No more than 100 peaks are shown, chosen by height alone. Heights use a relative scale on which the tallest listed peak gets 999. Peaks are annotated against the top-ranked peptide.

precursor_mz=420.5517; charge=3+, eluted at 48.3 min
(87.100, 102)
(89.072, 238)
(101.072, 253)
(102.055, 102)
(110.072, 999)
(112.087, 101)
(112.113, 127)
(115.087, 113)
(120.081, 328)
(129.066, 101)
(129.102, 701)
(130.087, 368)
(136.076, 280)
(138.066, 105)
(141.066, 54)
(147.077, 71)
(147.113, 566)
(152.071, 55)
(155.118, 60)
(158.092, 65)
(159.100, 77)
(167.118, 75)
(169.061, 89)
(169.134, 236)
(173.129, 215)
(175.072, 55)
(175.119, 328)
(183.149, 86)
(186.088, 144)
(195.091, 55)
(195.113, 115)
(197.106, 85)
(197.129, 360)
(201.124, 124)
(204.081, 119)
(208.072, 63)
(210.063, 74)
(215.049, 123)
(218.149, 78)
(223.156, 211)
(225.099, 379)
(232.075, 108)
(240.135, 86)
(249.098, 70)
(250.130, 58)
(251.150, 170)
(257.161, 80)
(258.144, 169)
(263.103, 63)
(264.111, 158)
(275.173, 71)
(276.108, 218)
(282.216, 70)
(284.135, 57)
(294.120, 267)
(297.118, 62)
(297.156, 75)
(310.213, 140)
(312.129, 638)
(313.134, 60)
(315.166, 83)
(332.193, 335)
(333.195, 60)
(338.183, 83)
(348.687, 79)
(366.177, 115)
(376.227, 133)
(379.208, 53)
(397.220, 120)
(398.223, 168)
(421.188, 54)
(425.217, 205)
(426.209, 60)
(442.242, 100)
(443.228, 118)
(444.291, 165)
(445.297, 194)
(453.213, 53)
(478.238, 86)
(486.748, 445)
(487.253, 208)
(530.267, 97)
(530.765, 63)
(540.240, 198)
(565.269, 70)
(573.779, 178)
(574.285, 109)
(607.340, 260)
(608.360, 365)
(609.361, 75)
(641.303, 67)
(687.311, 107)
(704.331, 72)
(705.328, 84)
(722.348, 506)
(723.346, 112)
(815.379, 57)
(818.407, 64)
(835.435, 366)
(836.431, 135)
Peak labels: y1 147.113, y2 275.173, y3 332.193, y6 722.348, y7 835.435, y8^2+ 486.748, y9^2+ 530.267, y10^2+ 573.779, b2 201.124, b4 425.217, y1-H2O 129.102, y1-NH3 130.087, y2-H2O 257.161, y2-NH3 258.144, y3-NH3 315.166, y4-H2O 442.242, y4-NH3 443.228, y6-H2O 704.331, y6-NH3 705.328, y7-NH3 818.407, y8-NH3^2+ 478.238, y10-NH3^2+ 565.269, a2 173.129, a4 397.220, int SSH-H2O 294.120, int SSH 312.129, int SHI 338.183, int HID 366.177, int SHID 453.213, Q immonium 101.072, H immonium 110.072, F immonium 120.081, int SSH isotope 313.134, y3 isotope 333.195, y8^2+ isotope 487.253, y9^2+ isotope 530.765, y10^2+ isotope 574.285, y6 isotope 723.346, y7 isotope 836.431
Best hit: LSSHIDFQGQK
Posterior probability: 99%
Other possibilities: n/a
PTMs: none
Formula: C55H86N16O18
Calculated monoisotopic mass: 1258.6306 Da
Error: +2.1 ppm
Matched intensity: 53%
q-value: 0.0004

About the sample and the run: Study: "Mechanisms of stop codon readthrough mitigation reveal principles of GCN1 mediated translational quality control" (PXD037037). Species listed for the study: Caenorhabditis elegans and Homo sapiens. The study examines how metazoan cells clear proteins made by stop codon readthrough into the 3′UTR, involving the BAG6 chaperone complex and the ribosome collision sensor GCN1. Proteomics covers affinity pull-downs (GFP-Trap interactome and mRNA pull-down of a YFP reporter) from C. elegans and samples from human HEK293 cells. Enzyme: trypsin. Precursors were fragmented using HCD; instrument: Q Exactive HF.